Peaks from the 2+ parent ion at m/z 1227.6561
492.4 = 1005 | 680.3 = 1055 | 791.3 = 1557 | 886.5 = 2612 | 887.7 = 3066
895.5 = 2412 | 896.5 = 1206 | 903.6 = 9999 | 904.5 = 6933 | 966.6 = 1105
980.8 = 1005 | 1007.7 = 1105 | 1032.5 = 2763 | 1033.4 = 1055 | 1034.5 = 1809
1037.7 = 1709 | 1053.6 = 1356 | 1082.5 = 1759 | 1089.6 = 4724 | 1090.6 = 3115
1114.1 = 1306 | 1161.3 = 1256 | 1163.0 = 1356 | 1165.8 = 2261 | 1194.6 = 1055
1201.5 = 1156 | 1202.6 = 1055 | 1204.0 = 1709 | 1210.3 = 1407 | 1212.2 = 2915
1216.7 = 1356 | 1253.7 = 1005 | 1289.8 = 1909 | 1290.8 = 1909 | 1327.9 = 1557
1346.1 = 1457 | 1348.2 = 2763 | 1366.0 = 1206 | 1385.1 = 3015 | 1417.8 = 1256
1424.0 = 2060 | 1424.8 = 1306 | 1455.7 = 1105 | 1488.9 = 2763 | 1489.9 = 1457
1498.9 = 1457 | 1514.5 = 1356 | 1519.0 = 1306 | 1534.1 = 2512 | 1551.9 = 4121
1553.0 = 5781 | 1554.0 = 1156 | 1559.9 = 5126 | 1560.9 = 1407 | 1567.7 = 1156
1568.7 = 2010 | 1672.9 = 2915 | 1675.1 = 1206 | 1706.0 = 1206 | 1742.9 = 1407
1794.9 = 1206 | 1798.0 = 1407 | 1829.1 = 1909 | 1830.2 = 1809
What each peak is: y8 (903.6), y9 +E (1032.5), y10 +G (1089.6), y12 +SI (1289.8), y13 +Q (1417.8), y14 +A (1488.9), y15 +A (1559.9), y16 +I (1672.9), y18 +GV (1829.1), b10 (895.5), b11 +A (966.6), b12 +A (1037.7), b13 +Q (1165.8), b15 +SI (1366.0), b17 +GE (1551.9), b19 +PG (1706.0), y17²⁺ or y8-NH3 (886.5), b10+i (896.5), y8+i (904.5), y9+i (1033.4), y10+i (1090.6), y12+i (1290.8), y14+i (1489.9), y15+i (1560.9), y18+i (1830.2)
Match: IGVGEAVGVIAAQSIGEPGTQLTMR
How sure: near certain
Monoisotopic mass: 2453.2948 Da; Precursor error: +1.2 ppm; Matched intensity: 52%; Bond coverage: 10 of 24; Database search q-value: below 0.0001; Observed mass: 2453.298 Da; Order not fixed by the main ion series: I1-V7, G8-V9, S14-I15, P18-G19, T20-R25

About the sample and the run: Species in the dataset: Bathymodiolus thermophilus and Bathymodiolus azoricus. The sample: material: gill tissue. Protease used: trypsin. The fragment scans are low resolution (about ±0.5 m/z).